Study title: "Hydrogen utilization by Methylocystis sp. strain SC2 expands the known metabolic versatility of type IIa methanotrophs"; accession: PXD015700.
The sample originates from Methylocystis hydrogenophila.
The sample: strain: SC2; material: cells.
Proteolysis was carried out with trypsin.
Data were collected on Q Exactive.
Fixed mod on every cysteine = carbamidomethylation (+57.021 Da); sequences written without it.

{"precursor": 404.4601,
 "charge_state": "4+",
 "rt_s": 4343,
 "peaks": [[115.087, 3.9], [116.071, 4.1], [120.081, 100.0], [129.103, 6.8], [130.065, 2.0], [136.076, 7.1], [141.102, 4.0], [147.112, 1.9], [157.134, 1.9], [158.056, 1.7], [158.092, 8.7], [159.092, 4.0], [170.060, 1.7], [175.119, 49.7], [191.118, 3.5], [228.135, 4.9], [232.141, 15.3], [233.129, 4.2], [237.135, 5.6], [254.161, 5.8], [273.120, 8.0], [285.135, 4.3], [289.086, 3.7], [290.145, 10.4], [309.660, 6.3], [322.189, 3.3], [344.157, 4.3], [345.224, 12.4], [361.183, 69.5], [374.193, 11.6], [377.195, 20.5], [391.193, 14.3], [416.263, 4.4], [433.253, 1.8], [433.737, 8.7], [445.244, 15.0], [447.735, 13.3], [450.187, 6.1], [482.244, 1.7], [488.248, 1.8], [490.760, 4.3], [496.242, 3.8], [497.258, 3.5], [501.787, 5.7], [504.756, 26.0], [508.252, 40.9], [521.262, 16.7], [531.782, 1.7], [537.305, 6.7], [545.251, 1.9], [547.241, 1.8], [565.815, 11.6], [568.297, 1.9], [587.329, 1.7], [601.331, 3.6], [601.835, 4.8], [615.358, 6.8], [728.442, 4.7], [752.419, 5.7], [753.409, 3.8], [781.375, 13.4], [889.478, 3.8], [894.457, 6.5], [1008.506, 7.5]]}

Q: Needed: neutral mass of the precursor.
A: Subtract 1.00728 from the m/z and multiply the result by 4: 1613.811 Da.

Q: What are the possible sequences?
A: VHHFPYLNVFADR [99%]

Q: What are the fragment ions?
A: 175.119 (y1), 290.145 (y2), 361.183 (y3), 508.252 (y4), 237.135 (b2), 374.193 (b3), 521.262 (b4), 309.660 (b5^2+), 781.375 (b6), 391.193 (b6^2+), 894.457 (b7), 447.735 (b7^2+), 1008.506 (b8), 504.756 (b8^2+), 158.092 (y1-NH3), 273.120 (y2-NH3), 344.157 (y3-NH3), 496.242 (b8-NH3^2+), 228.135 (internal LN), 285.135 (internal HF), 488.248 (internal PYLN), 545.251 (internal HFPY), 120.081 (Imm-F), 136.076 (Imm-Y)

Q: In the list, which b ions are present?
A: b2, b3, b4, b5, b6, b7 and b8.

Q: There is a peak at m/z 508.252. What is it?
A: The m/z 508.252 peak is y4, meaning the last 4 residues (FADR), charge 1+.